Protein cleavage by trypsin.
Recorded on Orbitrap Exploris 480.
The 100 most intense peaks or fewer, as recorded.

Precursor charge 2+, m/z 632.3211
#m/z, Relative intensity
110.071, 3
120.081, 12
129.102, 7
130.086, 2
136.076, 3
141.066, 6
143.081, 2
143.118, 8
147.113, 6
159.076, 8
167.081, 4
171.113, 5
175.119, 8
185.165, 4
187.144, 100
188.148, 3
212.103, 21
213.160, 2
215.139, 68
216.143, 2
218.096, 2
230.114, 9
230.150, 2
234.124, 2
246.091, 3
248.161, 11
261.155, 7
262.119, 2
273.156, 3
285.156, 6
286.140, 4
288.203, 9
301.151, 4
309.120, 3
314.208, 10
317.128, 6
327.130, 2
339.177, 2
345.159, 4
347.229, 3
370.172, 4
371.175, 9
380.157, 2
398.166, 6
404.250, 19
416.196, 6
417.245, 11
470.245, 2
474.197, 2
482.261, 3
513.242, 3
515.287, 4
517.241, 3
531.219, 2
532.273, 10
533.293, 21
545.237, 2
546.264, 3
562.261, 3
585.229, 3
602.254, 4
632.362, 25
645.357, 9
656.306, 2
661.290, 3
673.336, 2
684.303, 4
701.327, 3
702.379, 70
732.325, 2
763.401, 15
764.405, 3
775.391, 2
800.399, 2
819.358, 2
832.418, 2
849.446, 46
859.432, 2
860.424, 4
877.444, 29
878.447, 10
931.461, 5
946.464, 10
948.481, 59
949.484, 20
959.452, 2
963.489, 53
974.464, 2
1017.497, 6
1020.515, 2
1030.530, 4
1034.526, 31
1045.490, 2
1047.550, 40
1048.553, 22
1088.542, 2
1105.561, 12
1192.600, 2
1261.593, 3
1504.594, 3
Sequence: ASAANFGLDELR [confident]
Modifications: none
Molecular formula: C54H86N16O19
Calculated mass: 1262.6255 Da
Explained intensity: 36%
Bond coverage: 11 of 11
Precursor neutral mass: 1262.628 Da
Order not fixed by the main ion series: none
Fragment annotation:
120.081	immonium F
141.066	b2-18
159.076	b2
175.119	y1
212.103	b3-18
230.114	b3
273.156	a4
286.140	GLD internal
288.203	y2
301.151	b4
398.166	b5-17
417.245	y3
532.273	y4
545.237	b6-17
562.261	b6
602.254	b7-17
645.357	y5
702.379	y6
832.418	y7-17
849.446	y7
946.464	y8-17
963.489	y8
1017.497	y9-17
1034.526	y9
1088.542	y10-17
1105.561	y10
1192.600	y11